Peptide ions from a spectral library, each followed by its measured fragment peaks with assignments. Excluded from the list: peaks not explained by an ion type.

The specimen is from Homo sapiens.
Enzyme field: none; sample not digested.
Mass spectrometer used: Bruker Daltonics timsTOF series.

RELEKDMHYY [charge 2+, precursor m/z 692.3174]
-----
[1383.628, 100.0%] <precursor+>
[1202.550, 18.6%] <b_9+>
[1039.491, 14.9%] <b_8+>
[1174.563, 7.1%] <a_9+>
[1011.491, 4.5%] <a_8+>
[771.393, 4.4%] <b_6+>
[613.239, 2.5%] <y_4+>
[482.199, 2.0%] <y_3+>
[902.440, 1.8%] <b_7+>
[1022.467, 1.4%] <b_8-NH3+>
[683.311, 1.3%] <precursor-H2O++>
[656.373, 1.1%] <b_5+>
-----
How sure: firm

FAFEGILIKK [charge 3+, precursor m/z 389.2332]
-----
[800.521, 100.0%] <y_7+>
[671.475, 90.3%] <y_6+>
[501.369, 47.2%] <y_4+>
[275.204, 32.0%] <y_2+>
[782.513, 19.6%] <y_7-H2O+>
[614.446, 12.0%] <y_5+>
[509.823, 12.0%] <y_9++>
[413.236, 10.9%] <int(EGIL)>
[391.754, 8.2%] <y_7-H2O++>
[397.283, 7.5%] <int(GILI)>
-----
How sure: firm

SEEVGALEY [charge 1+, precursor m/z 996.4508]
-----
[686.331, 100.0%] <b_7+>
[668.313, 70.7%] <b_7-H2O+>
[573.249, 58.7%] <b_6+>
[346.118, 38.1%] <b_3+>
[787.373, 37.3%] <a_8+>
[815.368, 36.7%] <b_8+>
[555.238, 32.9%] <b_6-H2O+>
[658.331, 26.9%] <a_7+>
[502.205, 24.3%] <b_5+>
[797.346, 21.9%] <b_8-H2O+>
[651.340, 19.7%] <y_6+>
[445.188, 17.3%] <b_4+>
[484.204, 15.8%] <b_5-H2O+>
[371.183, 15.7%] <int(GALE)>
[545.259, 14.4%] <a_6+>
[978.394, 13.5%] <precursor-H2O+>
[574.243, 11.2%] <b_6+ 13C>
-----
How sure: firm

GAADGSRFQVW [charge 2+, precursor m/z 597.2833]
-----
[890.407, 100.0%] <b_9+>
[989.473, 95.0%] <b_10+>
[994.468, 58.0%] <y_8+>
[879.438, 51.5%] <y_7+>
[861.425, 39.5%] <y_7-H2O+>
[1065.512, 37.3%] <y_9+>
[762.348, 33.5%] <b_8+>
[961.469, 30.0%] <a_10+>
[862.415, 14.2%] <y_7-NH3+>
[822.422, 12.1%] <y_6+>
[304.163, 10.5%] <y_2+>
[615.274, 10.4%] <b_7+>
[533.260, 6.1%] <y_9++>
[977.444, 5.5%] <y_8-NH3+>
[971.460, 5.2%] <b_10-H2O+>
[744.339, 4.3%] <b_8-H2O+>
-----
How sure: firm

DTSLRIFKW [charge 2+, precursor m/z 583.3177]
-----
[1165.624, 100.0%] <precursor+>
[961.542, 52.4%] <b_8+>
[833.447, 44.3%] <b_7+>
[949.556, 29.7%] <y_7+>
[573.295, 17.3%] <b_5+>
[686.378, 17.2%] <b_6+>
[805.452, 15.8%] <a_7+>
[1050.603, 10.4%] <y_8+>
[749.441, 9.5%] <y_5+>
[862.526, 9.5%] <y_6+>
[545.347, 6.8%] <int(RIFK)>
[333.188, 5.8%] <y_2+>
[932.524, 5.2%] <y_7-NH3+>
[815.437, 4.8%] <b_7-H2O+>
[943.522, 4.6%] <b_8-H2O+>
[669.353, 3.4%] <b_6-NH3+>
[480.254, 3.2%] <y_3+>
[556.267, 3.1%] <b_5-NH3+>
[316.160, 2.1%] <y_2-NH3+>
[286.104, 1.9%] <b_3-H2O+>
[593.338, 1.9%] <y_4+>
[276.167, 1.9%] <int(FK)>
[1032.589, 1.6%] <y_8-H2O+>
-----
How sure: firm